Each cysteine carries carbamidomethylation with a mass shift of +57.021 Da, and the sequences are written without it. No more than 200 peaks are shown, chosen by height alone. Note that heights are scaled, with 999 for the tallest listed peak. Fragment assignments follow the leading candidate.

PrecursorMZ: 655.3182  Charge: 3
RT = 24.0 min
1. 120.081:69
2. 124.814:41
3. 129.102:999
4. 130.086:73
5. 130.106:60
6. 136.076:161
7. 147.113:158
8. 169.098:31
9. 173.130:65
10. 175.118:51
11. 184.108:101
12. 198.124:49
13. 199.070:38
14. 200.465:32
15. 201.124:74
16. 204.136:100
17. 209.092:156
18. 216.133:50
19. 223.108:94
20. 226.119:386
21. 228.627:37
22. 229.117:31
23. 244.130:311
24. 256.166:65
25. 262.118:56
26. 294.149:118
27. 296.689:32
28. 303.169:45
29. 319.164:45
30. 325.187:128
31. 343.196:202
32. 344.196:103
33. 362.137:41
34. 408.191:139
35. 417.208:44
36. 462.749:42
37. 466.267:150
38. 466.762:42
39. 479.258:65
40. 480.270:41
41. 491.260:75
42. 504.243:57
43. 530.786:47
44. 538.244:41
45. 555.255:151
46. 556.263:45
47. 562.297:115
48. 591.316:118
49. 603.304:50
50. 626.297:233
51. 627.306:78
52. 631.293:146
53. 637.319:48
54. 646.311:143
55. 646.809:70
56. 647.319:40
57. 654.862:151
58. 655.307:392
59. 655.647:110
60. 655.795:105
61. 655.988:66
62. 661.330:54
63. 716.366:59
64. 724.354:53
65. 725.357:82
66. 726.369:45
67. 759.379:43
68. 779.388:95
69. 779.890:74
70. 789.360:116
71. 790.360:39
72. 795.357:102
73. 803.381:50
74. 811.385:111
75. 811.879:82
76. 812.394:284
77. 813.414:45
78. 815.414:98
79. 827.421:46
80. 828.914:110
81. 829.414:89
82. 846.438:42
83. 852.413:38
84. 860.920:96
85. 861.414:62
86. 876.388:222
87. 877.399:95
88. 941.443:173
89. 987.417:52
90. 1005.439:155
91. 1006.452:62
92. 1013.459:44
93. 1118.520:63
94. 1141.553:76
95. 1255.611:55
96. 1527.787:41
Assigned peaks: F immonium (120.081), y1-H2O (129.102), y1-NH3 (130.086), y1-H2O 13C (130.106), Y immonium (136.076), y1 (147.113), SL-CO internal (173.130), SL internal (201.124), a2 (216.133), b2-H2O (226.119), b2 (244.130), FN internal (262.118), y2 (294.149), SSK internal (303.169), b3-H2O (325.187), b3 (343.196), y3-CH4SO (344.196), y3 (408.191), SSKN internal (417.208), b9++ (480.270), y4-CH4SO (491.260), y4-NH3 (538.244), y4 (555.255), y4 13C (556.263), y5-CH4SO (562.297), y5 (626.297), b12-NH3++ (661.330), y12++ (724.354), y6 (789.360), y6 13C (790.360), y14++ (811.385), y14++ 13C (811.879), y7-CH4SO (812.394), y15-CH4SO++ (828.914), y15-CH4SO++ 13C (829.414), b8 (846.438), y15-NH3++ (852.413), y15++ (860.920), y7 (876.388), y7 13C (877.399), y8-CH4SO (941.443), y8-H2O (987.417), y8 (1005.439), y9 (1118.520), y10-CH4SO (1141.553)
Proposed peptides:
1. DKVSSKNSLESYAFNM[Oxidation]K (confidence 99%)
Formula: C84H134N22O30S | Theoretical neutral mass: 1962.9357 Da | Error: -1.5 ppm | Intensity explained: 60% | Bond coverage: 12 of 16 | Source protein: Heat shock cognate 71 kDa protein (HSPA8, P11142) | Position in protein: 534-550 | Residues the ladder does not order: D1-K2, K6-S8

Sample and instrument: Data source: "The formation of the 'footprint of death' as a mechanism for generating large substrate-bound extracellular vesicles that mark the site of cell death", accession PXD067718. The sample material stems from Homo sapiens. Conditions of this sample: strain: A431; treatment: BH3-mimetic cocktail (ABT-737 plus S63845); dose: 2.5 µM ABT-737, 0.5 µM S63845. Proteins were proteolysed with trypsin. Run on Orbitrap Eclipse, fragmented with HCD.